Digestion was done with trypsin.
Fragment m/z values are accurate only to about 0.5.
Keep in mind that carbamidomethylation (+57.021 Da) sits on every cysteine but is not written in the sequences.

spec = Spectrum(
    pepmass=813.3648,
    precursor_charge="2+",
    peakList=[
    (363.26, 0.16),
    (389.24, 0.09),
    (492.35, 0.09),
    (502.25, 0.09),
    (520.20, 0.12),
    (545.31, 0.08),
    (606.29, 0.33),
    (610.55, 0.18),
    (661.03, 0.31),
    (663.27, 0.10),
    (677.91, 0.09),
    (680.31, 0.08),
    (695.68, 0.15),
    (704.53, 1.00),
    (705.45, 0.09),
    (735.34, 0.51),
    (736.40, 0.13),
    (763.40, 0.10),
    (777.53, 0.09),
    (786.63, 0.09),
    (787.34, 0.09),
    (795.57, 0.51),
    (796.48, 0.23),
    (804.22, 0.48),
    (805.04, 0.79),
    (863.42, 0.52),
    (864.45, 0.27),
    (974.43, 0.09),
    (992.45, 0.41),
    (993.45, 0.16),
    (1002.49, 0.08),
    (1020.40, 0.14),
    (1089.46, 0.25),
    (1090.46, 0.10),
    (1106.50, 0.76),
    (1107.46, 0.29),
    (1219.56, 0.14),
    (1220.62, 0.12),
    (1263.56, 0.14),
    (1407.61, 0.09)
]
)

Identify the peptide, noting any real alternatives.
* SMSTLNEKENEMGR 99%

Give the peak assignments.
y3 363.26
b4-H2O 389.24
y4 or a5 492.35
b5-H2O 502.25
b5 520.20
y5 606.29
y10^2+ 610.55
y11^2+ 661.03
y12^2+ 704.53
y6 735.34
y6 13C 736.40
b7 763.40
precursor-H2O^2+ 804.22
y7 863.42
y7 13C 864.45
y8-H2O 974.43
y8 992.45
y8 13C 993.45
b9-H2O 1002.49
b9 1020.40
y9-NH3 1089.46
y9-NH3 13C 1090.46
y9 1106.50
y9 13C 1107.46
y10 1219.56
y10 13C 1220.62
b11 1263.56
y12 1407.61

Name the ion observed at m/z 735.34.
m/z 735.34, ion y6, the last 6 residues (ENEMGR), charge 1+.

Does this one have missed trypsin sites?
Yes: after K8 (1 in all).

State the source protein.
Radixin (CGI_10017309, K1PUJ1), residues 441 to 454; number of other genes with the same peptide: 7.

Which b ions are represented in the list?
b5, b7, b9 and b11.